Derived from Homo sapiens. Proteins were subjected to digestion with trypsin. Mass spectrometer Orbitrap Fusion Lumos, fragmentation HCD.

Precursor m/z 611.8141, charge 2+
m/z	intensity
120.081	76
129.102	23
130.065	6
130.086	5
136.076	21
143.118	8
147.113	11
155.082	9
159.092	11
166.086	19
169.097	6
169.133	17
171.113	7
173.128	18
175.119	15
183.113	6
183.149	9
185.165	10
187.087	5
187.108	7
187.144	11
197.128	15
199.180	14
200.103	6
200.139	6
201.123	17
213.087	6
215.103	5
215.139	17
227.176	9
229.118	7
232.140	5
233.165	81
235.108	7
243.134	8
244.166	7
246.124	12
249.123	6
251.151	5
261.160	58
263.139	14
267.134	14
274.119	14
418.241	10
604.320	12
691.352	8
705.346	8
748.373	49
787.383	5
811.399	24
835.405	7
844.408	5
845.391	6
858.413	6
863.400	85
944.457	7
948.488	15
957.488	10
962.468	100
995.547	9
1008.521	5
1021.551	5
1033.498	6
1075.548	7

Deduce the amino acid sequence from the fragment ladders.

The neutral mass is 1221.614 Da for the 2+ precursor at m/z 611.8141.

Take water plus a proton (19.018) as the start and read the y series from the C-terminus:
y1 175.119: +156.101 = R
y2 232.140: +57.021 = G
y4 418.241: +186.101 = tentatively S + V, order unknown
y5 604.320: +186.079 = W
y6 691.352: +87.032 = S
y7 748.373: +57.021 = G
y8 863.400: +115.027 = D
y9 962.468: +99.068 = V
y10 1075.548: +113.080 = L/I
Last y ion to MH+: 147.07 = F

Partial sequence: FLVDGSW{186.101}GR. I and L are not distinguished.

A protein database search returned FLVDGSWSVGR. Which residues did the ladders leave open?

SV weighs 186.100, for the gap of 186.101.
Whole peptide: calculated 1221.614 Da, measured 1221.614.

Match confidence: 0.99
Fragment matches: 962.468 (y9), 863.400 (y8), 233.165 (a2), 120.081 (imm(F)), 261.160 (b2), 748.373 (y7), 175.119 (y1), 274.119 (internal SW), 604.320 (y5), 246.124 (internal SW-CO), 159.092 (imm(W)), 418.241 (y4), 691.352 (y6), 187.108 (internal SV), 1075.548 (y10), 944.457 (y9-H2O), 845.391 (y8-H2O), 169.097 (internal SV-H2O), 215.103 (internal VD), 787.383 (b7-H2O), 232.140 (y2)